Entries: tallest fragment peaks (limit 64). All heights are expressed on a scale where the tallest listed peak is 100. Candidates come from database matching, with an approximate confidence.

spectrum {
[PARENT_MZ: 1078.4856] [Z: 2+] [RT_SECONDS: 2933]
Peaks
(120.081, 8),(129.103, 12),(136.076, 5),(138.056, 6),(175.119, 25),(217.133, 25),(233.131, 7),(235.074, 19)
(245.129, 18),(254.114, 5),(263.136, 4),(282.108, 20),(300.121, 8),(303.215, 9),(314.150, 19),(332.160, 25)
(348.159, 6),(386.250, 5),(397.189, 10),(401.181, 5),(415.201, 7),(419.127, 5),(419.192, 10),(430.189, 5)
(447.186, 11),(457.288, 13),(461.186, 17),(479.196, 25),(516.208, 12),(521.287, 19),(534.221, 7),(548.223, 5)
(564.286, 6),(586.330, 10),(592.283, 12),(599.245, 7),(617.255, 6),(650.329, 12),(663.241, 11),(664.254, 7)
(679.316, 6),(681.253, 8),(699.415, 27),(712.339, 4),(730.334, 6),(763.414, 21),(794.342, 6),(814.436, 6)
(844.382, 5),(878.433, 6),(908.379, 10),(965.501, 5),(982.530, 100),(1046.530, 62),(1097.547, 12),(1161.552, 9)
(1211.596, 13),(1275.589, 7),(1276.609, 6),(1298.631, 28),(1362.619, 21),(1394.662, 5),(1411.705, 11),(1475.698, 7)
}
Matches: {"DSPFSM(+15.99)ISNDPADIEAM(+15.99)KR": 0.99}
Chemical formula: C89H142N24O34S2
Calculated monoisotopic mass: 2154.9562 Da
Share of listed intensity explained: 71%
Measured neutral mass: 2154.957 Da
Order not fixed by the main ion series: D1-P3, P11-A12, A16-M17
Annotation: immonium F 120.081, y1 175.119, b3-H2O 282.108, b3 300.121, y2 303.215, internal-SPF-H2O 314.150, internal-SPF 332.160, internal-SM(+15.99)I 348.159, y3-CH4SO 386.250, a4 419.192, b4 447.186, y4-CH4SO 457.288, internal-PFSM(+15.99) 479.196, b5-H2O 516.208, y4 521.287, b5 534.221, y5-CH4SO 586.330, internal-PFSM(+15.99)I 592.283, b6-CH4SO 617.255, y5 650.329, b6-H2O 663.241, internal-PFSM(+15.99)IS 679.316, b6 681.253, y6-CH4SO 699.415, y6 763.414, b7 794.342, y7-CH4SO 814.436, y7 878.433, y9-CH4SO 982.530, y9 1046.530, y10 1161.552, y11-CH4SO 1211.596, y11 1275.589, y12-CH4SO 1298.631, y12 1362.619, y13 1475.698

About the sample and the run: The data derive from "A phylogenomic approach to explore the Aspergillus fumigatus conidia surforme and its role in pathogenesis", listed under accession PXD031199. The sample: material: conidial surface peptides (trypsin shaving); medium: potato dextrose agar. Protease for the digest: trypsin. Measurements were performed with Q Exactive HF as the instrument.